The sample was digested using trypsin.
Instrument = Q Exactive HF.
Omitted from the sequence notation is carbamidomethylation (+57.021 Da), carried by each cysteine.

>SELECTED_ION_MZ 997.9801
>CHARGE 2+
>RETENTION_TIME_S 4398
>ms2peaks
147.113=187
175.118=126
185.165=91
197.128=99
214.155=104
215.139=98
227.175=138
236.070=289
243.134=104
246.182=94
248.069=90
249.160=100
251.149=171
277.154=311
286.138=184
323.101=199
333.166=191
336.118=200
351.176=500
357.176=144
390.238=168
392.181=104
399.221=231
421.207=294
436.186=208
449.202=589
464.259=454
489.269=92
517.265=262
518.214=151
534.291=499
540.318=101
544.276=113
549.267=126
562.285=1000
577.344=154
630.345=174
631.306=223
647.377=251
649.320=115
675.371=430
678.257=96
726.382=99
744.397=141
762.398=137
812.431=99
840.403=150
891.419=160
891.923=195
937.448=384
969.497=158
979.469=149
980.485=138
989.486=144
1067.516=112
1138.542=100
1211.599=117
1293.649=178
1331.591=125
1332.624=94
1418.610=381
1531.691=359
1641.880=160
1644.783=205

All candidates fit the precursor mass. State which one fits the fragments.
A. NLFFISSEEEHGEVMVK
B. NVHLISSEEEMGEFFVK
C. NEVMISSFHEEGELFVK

It is B, NVHLISSEEEMGEFFVK.

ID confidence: 99%
Peak annotations: y1 = 147.11; y2 = 246.18; b3-H2O = 333.17; b3 = 351.18; b4 = 464.26; y4 = 540.32; b5 = 577.34; y6 = 726.38; y7-NH3 = 840.40; y15^2 = 891.42; y15^2 13C = 891.92; b10 = 1138.54; y11 = 1331.59; y12 = 1418.61; y13 = 1531.69; y14 = 1644.78